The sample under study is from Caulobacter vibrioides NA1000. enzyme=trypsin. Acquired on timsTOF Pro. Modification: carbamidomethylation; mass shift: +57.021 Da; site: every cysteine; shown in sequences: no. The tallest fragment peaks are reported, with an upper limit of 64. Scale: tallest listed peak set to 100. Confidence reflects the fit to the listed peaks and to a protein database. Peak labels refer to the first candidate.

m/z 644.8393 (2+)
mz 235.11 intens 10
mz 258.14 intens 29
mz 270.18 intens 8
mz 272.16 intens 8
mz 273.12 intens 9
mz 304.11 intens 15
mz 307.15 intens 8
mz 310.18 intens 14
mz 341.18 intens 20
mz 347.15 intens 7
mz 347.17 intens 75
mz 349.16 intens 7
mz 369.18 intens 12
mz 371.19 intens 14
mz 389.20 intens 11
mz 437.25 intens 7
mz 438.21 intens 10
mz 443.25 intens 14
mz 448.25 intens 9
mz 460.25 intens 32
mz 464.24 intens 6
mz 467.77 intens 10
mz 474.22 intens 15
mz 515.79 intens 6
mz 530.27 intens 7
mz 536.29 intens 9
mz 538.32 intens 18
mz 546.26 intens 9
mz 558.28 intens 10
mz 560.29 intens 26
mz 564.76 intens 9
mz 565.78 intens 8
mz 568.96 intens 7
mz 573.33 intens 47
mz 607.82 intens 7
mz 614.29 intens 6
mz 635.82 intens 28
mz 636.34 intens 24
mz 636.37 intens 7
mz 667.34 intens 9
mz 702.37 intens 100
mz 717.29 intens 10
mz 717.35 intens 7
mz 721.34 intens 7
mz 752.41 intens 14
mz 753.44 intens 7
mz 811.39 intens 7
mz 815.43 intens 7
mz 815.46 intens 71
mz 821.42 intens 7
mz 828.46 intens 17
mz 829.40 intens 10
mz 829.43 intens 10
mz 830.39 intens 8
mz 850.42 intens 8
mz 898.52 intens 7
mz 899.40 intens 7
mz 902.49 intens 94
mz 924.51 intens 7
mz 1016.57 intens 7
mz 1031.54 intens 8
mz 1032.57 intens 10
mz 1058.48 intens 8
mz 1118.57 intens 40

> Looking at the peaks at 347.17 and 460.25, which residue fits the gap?
They sit 113.08 apart, and that matches leucine or isoleucine (L/I) (residue mass 113.08).

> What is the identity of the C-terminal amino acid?
Arginine (R)

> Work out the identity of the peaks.
273.12 y2-NH3; 304.11 internal SES; 347.17 y3; 369.18 b4-H2O; 443.25 internal SLEL; 460.25 y4; 474.22 b5; 607.82 y11-NH3²⁺; 702.37 y6; 815.46 y7; 829.43 b8; 902.49 y8; 1031.54 y9; 1118.57 y10

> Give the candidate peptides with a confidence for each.
GLSESLELLGDR
Reliability: secure